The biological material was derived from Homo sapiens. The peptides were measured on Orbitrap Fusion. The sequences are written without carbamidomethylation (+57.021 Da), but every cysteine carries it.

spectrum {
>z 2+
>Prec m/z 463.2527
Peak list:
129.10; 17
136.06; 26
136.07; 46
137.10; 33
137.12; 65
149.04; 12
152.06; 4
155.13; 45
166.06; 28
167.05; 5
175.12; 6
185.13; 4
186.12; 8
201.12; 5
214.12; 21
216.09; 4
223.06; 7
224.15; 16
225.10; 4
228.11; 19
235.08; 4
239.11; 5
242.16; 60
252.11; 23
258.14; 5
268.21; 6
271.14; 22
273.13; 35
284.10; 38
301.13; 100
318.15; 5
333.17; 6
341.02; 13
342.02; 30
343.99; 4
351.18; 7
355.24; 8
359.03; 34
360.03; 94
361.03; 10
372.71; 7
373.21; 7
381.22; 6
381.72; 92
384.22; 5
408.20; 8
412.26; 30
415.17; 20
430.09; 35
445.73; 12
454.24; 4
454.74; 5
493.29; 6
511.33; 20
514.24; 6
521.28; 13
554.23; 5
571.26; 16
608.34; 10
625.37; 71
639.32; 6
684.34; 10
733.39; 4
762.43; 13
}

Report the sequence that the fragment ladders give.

Precursor at m/z 463.2527 and 2+, hence neutral mass 924.491 Da.

y ladder, starting at 19.018 for water plus a proton, read from the C-terminus:
y1 155.13: +136.11 = K(+8.01)
y2 242.16: +87.03 = S
y3 355.24: +113.08 = L/I
y4 412.26: +57.02 = G
y5 511.33: +99.07 = V
y6 625.37: +114.04 = N
y7 762.43: +137.06 = H
The last y ion falls 163.07 short of MH+, which corresponds to Y

Reading from the N-terminal end, the b series starts at a proton (1.007):
b2 301.13: +300.12 = maybe H + Y, or N + W; order not shown
b3 415.17: +114.04 = N
b4 514.24: +99.07 = V
b5 571.26: +57.02 = G
b6 684.34: +113.08 = L/I
The last b ion falls 223.15 short of MH+ minus water, which corresponds to an unassigned stretch

Sequence matched: YHNVGLSK[+8.0142] (theoretical mass 924.491 Da). The masses do not tell L from I, so that choice is not read from the ladders.

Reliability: 99%
Interpreted peaks:
mz,ion
155.13,y1+
242.16,y2+
355.24,y3+
412.26,y4+
511.33,y5+
625.37,y6+
762.43,y7+
381.72,y7++
301.13,b2+
415.17,b3+
514.24,b4+
571.26,b5+
684.34,b6+
137.12,y1-H2O+
224.15,y2-H2O+
608.34,y6-NH3+
372.71,y7-H2O++
373.21,y7-NH3++
554.23,b5-NH3+
273.13,a2+
454.24,precursor-H2O++
454.74,precursor-NH3++
186.12,int NV-CO
201.12,int LS
214.12,int NV
252.11,int HN
258.14,int GLS
271.14,int NVG
351.18,int HNV
384.22,int NVGL
408.20,int HNVG
136.07,immonium Y